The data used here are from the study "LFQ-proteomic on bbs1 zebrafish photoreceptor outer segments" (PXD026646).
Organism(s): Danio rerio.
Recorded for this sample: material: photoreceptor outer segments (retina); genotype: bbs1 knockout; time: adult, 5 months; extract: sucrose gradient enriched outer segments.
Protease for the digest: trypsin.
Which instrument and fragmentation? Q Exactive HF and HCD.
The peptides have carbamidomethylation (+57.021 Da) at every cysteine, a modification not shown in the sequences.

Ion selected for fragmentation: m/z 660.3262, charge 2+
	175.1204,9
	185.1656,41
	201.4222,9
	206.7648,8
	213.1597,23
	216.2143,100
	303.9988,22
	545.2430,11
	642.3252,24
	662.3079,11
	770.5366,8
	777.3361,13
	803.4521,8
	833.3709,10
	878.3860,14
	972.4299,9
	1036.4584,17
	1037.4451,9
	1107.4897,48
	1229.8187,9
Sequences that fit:
  VIAGTTDAEEASR (99%)
Modifications: none
Theoretical neutral mass: 1318.6365 Da
Share of listed intensity explained: 46%
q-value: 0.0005
Organism: Danio rerio
Observed mass: 1318.638 Da
Ions assigned: {"y1": 175.1204, "y6": 662.3079, "y7": 777.3361, "y8": 878.3860, "y10": 1036.4584, "y11": 1107.4897, "b2": 213.1597, "y11-H2O^2+": 545.2430, "a2": 185.1656}